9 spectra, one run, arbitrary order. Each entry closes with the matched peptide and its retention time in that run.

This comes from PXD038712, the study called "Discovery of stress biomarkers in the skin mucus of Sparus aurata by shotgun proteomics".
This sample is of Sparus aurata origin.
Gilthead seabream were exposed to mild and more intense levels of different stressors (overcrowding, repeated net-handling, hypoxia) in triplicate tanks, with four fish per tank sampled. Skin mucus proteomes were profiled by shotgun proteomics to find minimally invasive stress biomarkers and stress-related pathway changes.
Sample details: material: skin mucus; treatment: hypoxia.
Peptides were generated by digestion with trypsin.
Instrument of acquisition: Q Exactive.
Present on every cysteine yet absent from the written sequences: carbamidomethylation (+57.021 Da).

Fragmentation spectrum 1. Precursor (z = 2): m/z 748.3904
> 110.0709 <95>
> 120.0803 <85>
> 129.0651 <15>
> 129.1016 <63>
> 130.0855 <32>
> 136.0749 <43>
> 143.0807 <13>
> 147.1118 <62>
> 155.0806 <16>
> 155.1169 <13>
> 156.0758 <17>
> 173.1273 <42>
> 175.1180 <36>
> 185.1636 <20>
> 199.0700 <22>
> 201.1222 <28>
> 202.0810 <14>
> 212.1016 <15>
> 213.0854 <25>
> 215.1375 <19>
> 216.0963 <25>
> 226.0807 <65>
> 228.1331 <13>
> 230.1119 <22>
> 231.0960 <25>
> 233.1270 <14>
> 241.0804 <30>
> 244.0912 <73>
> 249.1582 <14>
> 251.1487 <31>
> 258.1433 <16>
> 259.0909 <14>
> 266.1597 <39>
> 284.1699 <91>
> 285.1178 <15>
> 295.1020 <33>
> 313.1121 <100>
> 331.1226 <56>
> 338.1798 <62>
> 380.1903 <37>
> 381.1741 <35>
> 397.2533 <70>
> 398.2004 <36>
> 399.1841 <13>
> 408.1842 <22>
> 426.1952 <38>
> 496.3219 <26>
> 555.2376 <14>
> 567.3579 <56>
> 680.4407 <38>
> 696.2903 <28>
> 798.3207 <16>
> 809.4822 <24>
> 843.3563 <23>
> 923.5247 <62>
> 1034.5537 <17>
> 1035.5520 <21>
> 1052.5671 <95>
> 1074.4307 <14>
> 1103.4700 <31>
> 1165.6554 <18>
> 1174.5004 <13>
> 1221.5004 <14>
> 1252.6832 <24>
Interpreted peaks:
y1+ 147.1118
y2+ 284.1699
y3+ 397.2533
y4+ 496.3219
y5+ 567.3579
y6+ 680.4407
y7+ 809.4822
y8+ 923.5247
y9+ 1052.5671
y10+ 1165.6554
y11+ 1252.6832
b2+ 244.0912
b3+ 331.1226
y1-H2O+ 129.1016
y1-NH3+ 130.0855
y2-H2O+ 266.1597
y9-H2O+ 1034.5537
b2-H2O+ 226.0807
b3-H2O+ 313.1121
b4-H2O+ 426.1952
b5-H2O+ 555.2376
b7-H2O+ 798.3207
a2+ 216.0963
internal SI-CO 173.1273
internal SI 201.1222
internal NS 202.0810
internal LH 251.1487
imm. H 110.0709
y9-H2O+ isotope 1035.5520
First choice: ENSIENEIAVLHK - 99%
RT (min): 77.9

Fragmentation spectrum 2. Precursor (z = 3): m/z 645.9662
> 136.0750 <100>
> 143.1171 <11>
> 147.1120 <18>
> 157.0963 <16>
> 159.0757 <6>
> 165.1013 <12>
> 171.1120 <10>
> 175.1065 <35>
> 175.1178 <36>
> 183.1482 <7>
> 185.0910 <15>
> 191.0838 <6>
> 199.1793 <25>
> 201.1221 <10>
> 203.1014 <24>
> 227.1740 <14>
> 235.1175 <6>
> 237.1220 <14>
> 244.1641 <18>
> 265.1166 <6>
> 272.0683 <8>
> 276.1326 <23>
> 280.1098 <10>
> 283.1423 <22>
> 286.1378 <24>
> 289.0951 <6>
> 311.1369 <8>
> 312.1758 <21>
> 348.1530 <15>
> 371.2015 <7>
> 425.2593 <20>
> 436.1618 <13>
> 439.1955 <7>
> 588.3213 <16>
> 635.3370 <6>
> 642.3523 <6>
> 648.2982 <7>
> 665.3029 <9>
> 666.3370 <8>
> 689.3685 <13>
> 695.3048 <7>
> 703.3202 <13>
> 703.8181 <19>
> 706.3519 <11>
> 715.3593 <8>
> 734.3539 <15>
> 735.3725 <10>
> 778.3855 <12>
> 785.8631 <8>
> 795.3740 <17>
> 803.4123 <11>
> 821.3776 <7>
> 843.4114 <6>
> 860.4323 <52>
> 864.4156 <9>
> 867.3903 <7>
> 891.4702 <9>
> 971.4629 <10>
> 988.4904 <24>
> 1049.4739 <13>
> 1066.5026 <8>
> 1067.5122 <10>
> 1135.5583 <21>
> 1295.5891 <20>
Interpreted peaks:
y1+ 175.1178
y2+ 312.1758
y3+ 425.2593
y4+ 588.3213
y5+ 689.3685
y6+ 803.4123
y7+ 860.4323
y8+ 988.4904
y9+ 1135.5583
y10+ 1295.5891
y10++ 648.2982
y12++ 785.8631
y13++ 867.3903
b2+ 203.1014
y7-NH3+ 843.4114
y8-NH3+ 971.4629
y11-H2O++ 703.3202
y11-NH3++ 703.8181
b2-H2O+ 185.0910
b3-H2O+ 348.1530
a2+ 175.1065
internal TY-CO 237.1220
internal TY 265.1166
internal FQ 276.1326
internal YF-CO 283.1423
internal QC 289.0951
internal YF 311.1369
internal FQC 436.1618
internal YFQ 439.1955
imm. Y 136.0750
First choice: TTYFQCFQGNTYLHR - 99%
RT (min): 90.7

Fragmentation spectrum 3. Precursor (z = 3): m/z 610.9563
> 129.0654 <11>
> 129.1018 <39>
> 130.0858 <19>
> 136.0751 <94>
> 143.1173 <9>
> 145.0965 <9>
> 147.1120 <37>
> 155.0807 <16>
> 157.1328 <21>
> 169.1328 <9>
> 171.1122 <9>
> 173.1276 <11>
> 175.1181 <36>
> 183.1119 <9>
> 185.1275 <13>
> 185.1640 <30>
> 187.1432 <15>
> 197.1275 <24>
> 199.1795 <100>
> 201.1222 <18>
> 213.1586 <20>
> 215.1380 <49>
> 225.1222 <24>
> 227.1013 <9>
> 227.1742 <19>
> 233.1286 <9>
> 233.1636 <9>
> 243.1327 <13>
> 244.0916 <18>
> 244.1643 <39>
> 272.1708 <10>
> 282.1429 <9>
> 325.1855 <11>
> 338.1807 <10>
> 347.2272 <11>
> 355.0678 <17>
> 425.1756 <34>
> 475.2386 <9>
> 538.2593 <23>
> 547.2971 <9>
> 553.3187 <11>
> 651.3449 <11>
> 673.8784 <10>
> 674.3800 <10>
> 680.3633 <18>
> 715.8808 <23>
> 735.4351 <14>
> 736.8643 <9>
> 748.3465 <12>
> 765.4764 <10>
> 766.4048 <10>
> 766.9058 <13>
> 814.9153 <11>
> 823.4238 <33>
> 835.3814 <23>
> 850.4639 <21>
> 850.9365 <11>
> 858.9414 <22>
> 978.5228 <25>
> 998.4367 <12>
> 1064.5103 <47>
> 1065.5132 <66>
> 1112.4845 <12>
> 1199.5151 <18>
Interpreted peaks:
y1+ 175.1181
y2+ 338.1807
y3+ 475.2386
y5+ 748.3465
y6+ 835.3814
y7+ 998.4367
y8+ 1112.4845
y9+ 1199.5151
b2+ 227.1742
a2+ 199.1795
imm. Y 136.0751
First choice: LIGSNFSNYSSWHYR - 99%
RT (min): 101.0

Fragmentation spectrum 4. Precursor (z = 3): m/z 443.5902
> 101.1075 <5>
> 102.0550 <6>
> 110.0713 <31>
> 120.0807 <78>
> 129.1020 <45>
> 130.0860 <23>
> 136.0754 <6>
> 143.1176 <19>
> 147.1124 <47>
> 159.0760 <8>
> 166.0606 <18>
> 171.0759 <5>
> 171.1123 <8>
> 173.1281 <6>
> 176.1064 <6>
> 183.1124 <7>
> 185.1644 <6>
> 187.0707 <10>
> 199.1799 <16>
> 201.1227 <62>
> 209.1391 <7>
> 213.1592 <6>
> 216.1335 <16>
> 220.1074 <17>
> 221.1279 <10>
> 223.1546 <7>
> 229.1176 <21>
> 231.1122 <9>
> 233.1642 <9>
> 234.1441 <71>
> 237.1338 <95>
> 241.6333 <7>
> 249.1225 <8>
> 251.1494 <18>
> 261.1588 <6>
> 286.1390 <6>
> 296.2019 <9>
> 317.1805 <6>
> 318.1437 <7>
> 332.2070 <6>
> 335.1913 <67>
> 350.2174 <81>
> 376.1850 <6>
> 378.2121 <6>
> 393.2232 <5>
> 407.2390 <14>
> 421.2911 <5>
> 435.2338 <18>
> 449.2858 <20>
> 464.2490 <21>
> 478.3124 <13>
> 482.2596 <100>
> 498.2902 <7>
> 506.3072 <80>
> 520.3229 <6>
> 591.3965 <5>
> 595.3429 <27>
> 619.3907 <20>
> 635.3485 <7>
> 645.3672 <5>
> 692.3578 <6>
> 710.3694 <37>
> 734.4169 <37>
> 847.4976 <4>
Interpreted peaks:
y1+ 147.1124
y2+ 234.1441
y3+ 335.1913
y4+ 482.2596
y4++ 241.6333
y5+ 595.3429
y6+ 710.3694
b2+ 237.1338
b3+ 350.2174
b4+ 449.2858
b5+ 506.3072
b6+ 619.3907
b7+ 734.4169
b8+ 847.4976
y1-H2O+ 129.1020
y1-NH3+ 130.0860
y2-H2O+ 216.1335
y3-H2O+ 317.1805
y4-H2O+ 464.2490
y6-H2O+ 692.3578
b3-H2O+ 332.2070
a2+ 209.1391
a4+ 421.2911
a5+ 478.3124
a6+ 591.3965
internal GI-CO 143.1176
internal GI 171.1123
internal LV-CO 185.1644
internal ID-CO 201.1227
internal LV 213.1592
internal FT-CO 221.1279
internal HL-CO 223.1546
internal ID 229.1176
internal FT-H2O 231.1122
internal IF-CO 233.1642
internal FT 249.1225
internal HL 251.1494
internal IF 261.1588
internal GID 286.1390
internal DIF 376.1850
internal HLVG 407.2390
imm. K 101.1075
imm. H 110.0713
imm. F 120.0807
First choice: VHLVGIDIFTSK - 99%
RT (min): 113.1

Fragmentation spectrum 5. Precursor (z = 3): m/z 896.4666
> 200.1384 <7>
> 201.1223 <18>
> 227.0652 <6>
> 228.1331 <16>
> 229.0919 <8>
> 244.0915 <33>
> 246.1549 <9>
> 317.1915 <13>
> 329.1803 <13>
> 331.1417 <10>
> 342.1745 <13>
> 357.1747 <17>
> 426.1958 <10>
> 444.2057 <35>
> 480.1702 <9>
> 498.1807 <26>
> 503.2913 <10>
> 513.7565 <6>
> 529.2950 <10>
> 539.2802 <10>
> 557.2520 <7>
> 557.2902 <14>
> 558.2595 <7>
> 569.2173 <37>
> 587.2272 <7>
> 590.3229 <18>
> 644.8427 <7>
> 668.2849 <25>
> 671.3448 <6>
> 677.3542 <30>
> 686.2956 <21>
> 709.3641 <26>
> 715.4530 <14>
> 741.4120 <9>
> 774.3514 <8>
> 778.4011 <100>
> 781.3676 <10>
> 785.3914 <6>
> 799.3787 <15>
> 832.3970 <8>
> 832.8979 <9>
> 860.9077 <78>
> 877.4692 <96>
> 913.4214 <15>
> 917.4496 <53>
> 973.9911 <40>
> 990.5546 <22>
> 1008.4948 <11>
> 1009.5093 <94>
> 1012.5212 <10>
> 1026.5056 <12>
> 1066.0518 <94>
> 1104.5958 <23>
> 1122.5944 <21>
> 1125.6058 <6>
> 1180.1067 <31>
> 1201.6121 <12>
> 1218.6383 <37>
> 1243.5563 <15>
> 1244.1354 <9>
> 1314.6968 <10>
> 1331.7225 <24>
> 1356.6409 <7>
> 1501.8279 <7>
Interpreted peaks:
y2+ 246.1549
y3+ 317.1915
y5+ 503.2913
y6+ 590.3229
y7+ 677.3542
y8+ 778.4011
y9+ 877.4692
y10+ 990.5546
y11+ 1104.5958
y12+ 1218.6383
y13+ 1331.7225
y15+ 1501.8279
b6+ 587.2272
b7+ 686.2956
b8+ 799.3787
b9+ 913.4214
b10+ 1026.5056
b12+ 1243.5563
b13+ 1356.6409
y12-NH3+ 1201.6121
y13-NH3+ 1314.6968
b5-H2O+ 498.1807
b6-H2O+ 569.2173
b7-H2O+ 668.2849
b8-H2O+ 781.3676
b10-H2O+ 1008.4948
internal IN-CO 200.1384
internal VT 201.1223
internal IN 228.1331
internal NN 229.0919
internal SVAA 329.1803
internal ICG 331.1417
internal LNN 342.1745
internal PSSDAV 557.2520
First choice: EPSSDAVINICGILNNLVTSSSVAAR - 90%
RT (min): 149.9

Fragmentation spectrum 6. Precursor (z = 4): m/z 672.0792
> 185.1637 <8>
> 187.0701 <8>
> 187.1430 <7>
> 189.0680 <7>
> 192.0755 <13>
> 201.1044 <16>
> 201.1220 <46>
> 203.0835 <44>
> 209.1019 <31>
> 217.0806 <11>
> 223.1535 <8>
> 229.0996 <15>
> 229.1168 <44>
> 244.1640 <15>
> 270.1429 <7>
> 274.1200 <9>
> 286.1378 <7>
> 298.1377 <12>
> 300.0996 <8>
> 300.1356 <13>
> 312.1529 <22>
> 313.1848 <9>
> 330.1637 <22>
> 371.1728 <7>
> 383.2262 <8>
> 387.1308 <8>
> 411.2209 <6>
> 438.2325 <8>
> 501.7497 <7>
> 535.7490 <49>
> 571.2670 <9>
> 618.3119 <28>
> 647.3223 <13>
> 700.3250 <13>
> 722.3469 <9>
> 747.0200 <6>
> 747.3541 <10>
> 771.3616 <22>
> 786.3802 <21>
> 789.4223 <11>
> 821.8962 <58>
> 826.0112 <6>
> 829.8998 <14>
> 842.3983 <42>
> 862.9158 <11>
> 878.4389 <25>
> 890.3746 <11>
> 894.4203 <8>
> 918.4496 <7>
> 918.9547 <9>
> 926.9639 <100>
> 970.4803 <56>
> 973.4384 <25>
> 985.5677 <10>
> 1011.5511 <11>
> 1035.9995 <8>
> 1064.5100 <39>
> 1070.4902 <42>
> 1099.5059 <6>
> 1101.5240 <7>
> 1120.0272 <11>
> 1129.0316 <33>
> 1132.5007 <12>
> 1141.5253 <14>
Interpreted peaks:
y11++ 722.3469
y12++ 786.3802
y13++ 821.8962
y14++ 878.4389
y15++ 926.9639
y15+++ 618.3119
y16++ 970.4803
y16+++ 647.3223
y17++ 1035.9995
y18++ 1064.5100
y19++ 1129.0316
b2+ 229.1168
b3+ 330.1637
y15-NH3++ 918.4496
y19-H2O++ 1120.0272
b3-H2O+ 312.1529
b4-H2O+ 411.2209
a2+ 201.1220
internal EG 187.0701
internal GM 189.0680
internal DT 217.0806
internal VEG 286.1378
internal LAQ 313.1848
y15-NH3++ isotope 918.9547
First choice: LDTVEGMSPLAQMEEERREHVTK - 99%
RT (min): 85.9

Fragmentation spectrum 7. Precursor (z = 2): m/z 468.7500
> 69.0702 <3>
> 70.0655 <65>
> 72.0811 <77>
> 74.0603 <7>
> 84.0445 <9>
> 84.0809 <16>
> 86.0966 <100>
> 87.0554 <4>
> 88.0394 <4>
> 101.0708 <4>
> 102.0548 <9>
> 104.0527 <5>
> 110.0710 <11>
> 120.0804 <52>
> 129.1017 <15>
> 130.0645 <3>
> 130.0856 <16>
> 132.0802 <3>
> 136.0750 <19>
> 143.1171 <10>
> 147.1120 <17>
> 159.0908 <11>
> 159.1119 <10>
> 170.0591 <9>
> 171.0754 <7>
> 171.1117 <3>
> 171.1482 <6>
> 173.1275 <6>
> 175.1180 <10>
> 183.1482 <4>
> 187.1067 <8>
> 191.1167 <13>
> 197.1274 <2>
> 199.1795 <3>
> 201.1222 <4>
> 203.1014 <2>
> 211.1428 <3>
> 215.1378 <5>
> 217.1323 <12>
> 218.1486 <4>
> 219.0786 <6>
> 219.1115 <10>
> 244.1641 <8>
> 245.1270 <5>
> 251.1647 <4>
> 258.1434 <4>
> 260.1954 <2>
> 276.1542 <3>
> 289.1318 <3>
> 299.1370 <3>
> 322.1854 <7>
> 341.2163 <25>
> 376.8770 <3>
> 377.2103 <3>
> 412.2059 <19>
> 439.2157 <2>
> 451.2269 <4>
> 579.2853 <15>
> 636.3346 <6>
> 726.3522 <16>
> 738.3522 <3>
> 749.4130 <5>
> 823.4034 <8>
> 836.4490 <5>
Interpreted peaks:
y1+ 175.1180
y2+ 322.1854
y3+ 451.2269
y4+ 579.2853
y5+ 726.3522
y6+ 823.4034
y6++ 412.2059
b2+ 211.1428
a2+ 183.1482
internal PF-CO 217.1323
internal PF 245.1270
imm. P 70.0655
imm. E-H2O 84.0445
imm. L/I 86.0966
imm. Q 101.0708
imm. E 102.0548
imm. F 120.0804
First choice: IPFQEFR - 99%
RT (min): 74.5

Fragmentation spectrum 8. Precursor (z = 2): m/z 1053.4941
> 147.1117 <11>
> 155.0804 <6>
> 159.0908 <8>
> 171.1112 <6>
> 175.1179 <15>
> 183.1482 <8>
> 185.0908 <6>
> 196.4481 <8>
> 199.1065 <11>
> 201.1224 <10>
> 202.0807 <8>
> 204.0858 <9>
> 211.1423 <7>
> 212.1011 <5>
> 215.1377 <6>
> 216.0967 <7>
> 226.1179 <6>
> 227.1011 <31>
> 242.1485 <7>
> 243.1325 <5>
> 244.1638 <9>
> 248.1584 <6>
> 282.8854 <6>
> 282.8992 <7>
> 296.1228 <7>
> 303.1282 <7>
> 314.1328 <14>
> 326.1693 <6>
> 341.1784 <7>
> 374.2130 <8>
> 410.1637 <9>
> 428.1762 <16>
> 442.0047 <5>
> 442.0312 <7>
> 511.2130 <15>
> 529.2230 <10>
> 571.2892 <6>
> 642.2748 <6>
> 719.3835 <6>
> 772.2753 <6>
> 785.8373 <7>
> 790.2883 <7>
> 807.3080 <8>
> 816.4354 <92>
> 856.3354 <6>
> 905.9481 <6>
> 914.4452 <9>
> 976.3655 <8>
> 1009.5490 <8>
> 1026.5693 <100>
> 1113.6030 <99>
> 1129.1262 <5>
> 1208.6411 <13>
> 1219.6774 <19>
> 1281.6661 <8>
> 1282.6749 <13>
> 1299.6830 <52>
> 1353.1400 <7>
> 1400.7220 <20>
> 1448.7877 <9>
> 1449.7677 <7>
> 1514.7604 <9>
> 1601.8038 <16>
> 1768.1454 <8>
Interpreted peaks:
y1+ 175.1179
y3+ 374.2130
y6+ 719.3835
y7+ 816.4354
y9+ 1026.5693
y10+ 1113.6030
y11+ 1299.6830
y12+ 1400.7220
y13+ 1514.7604
y14+ 1601.8038
y16++ 914.4452
b7+ 807.3080
y9-NH3+ 1009.5490
y11-H2O+ 1281.6661
b7-NH3+ 790.2883
b8-NH3+ 976.3655
internal PT-CO 171.1112
internal PI-CO 183.1482
internal SP 185.0908
internal PT 199.1065
internal SN 202.0807
internal PI 211.1423
internal NT 216.0967
internal PE 227.1011
internal LQ 242.1485
internal PES-H2O 296.1228
internal SNT 303.1282
internal PES 314.1328
internal PESN 428.1762
internal PESNT 529.2230
internal PTMLQ 571.2892
imm. W 159.0908
First choice: YDPESNTWSPIPTMLQAR - 90%
RT (min): 137.3

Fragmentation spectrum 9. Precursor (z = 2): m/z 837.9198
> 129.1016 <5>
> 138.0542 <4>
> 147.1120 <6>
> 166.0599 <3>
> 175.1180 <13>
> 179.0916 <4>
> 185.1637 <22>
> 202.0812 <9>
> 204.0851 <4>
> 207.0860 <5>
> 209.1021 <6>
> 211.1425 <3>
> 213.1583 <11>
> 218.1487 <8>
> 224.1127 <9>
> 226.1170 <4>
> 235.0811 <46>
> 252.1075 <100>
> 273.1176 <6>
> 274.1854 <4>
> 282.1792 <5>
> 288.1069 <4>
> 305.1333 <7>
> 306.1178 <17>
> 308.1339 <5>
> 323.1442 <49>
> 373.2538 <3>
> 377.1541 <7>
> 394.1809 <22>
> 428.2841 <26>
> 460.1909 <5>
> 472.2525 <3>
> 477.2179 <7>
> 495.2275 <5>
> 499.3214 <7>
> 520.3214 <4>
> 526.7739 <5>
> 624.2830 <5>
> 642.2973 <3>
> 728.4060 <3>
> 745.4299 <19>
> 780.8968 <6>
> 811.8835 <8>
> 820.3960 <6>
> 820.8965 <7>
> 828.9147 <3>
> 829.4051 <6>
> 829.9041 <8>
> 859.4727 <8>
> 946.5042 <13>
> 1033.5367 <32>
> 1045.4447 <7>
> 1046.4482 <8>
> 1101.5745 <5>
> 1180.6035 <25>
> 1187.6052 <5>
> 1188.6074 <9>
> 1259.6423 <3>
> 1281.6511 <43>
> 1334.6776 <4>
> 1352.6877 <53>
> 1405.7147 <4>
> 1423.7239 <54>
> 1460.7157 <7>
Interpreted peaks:
y1+ 175.1180
y2+ 274.1854
y3+ 373.2538
y4+ 520.3214
y6+ 745.4299
y7+ 859.4727
y8+ 946.5042
y9+ 1033.5367
y10+ 1180.6035
y11+ 1281.6511
y12+ 1352.6877
y13+ 1423.7239
y14++ 780.8968
b2+ 252.1075
b3+ 323.1442
b4+ 394.1809
b5+ 495.2275
b6+ 642.2973
y6-NH3+ 728.4060
y12-H2O+ 1334.6776
y13-H2O+ 1405.7147
b2-NH3+ 235.0811
b3-H2O+ 305.1333
b3-NH3+ 306.1178
b4-NH3+ 377.1541
b5-H2O+ 477.2179
b6-H2O+ 624.2830
a2+ 224.1127
precursor-H2O++ 828.9147
precursor-NH3++ 829.4051
internal SN 202.0812
internal HA 209.1021
internal PQ 226.1170
internal PQFV 472.2525
precursor-NH3++ isotope 829.9041
First choice: NHAATFSSNPQFVVR - 99%
RT (min): 59.4